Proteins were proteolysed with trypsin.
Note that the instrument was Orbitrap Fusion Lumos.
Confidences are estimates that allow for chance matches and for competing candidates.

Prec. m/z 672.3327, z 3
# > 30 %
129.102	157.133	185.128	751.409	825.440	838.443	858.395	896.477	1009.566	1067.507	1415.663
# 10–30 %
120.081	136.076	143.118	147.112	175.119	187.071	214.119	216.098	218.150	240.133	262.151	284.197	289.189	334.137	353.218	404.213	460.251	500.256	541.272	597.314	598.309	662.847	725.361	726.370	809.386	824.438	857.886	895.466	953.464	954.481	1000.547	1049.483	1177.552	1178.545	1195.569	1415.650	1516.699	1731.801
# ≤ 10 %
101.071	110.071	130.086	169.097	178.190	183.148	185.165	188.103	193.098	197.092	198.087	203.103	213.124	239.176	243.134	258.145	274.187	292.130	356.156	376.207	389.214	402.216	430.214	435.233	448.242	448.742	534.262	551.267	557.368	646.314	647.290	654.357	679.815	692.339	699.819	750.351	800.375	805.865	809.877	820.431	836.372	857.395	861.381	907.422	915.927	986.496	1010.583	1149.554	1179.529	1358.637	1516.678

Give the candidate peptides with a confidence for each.
* ALVNTTGYQNDSPLHDAAK | 0.99

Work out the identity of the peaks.
101.071: immonium Q, 110.071: immonium H, 129.102: y1-H2O, 130.086: y1-NH3, 136.076: immonium Y, 147.112: y1, 157.133: a2, 185.128: b2, 187.071: internal DA, 188.103: internal NT-CO, 198.087: internal NT-H2O, 203.103: internal TT, 214.119: internal VN, 216.098: internal NT, 218.150: y2, 284.197: b3, 289.189: y3, 292.130: internal YQ, 376.207: y7(2+), 404.213: y4, 435.233: internal SPLH, 534.262: y10(2+), 541.272: y5, 654.357: y6, 679.815: y12(2+), 699.819: y13-NH3(2+), 750.351: y14-NH3(2+), 751.409: y7, 800.375: y15-H2O(2+), 809.386: y15(2+), 820.431: b8, 838.443: y8, 857.395: y16-H2O(2+), 857.886: y16-NH3(2+), 907.422: y17-NH3(2+), 915.927: y17(2+), 953.464: y9, 1049.483: y10-H2O, 1067.507: y10, 1149.554: a11, 1177.552: b11, 1178.545: y11-NH3, 1195.569: y11, 1358.637: y12, 1415.650: y13, 1516.699: y14, 1731.801: y16

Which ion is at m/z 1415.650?
At m/z 1415.650: y13, corresponding to the last 13 residues (GYQNDSPLHDAAK), charge 1+.

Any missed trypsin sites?
No.

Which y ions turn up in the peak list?
y1, y2, y3, y4, y5, y6, y7, y8, y9, y10, y11, y12, y13, y14, y15, y16 and y17.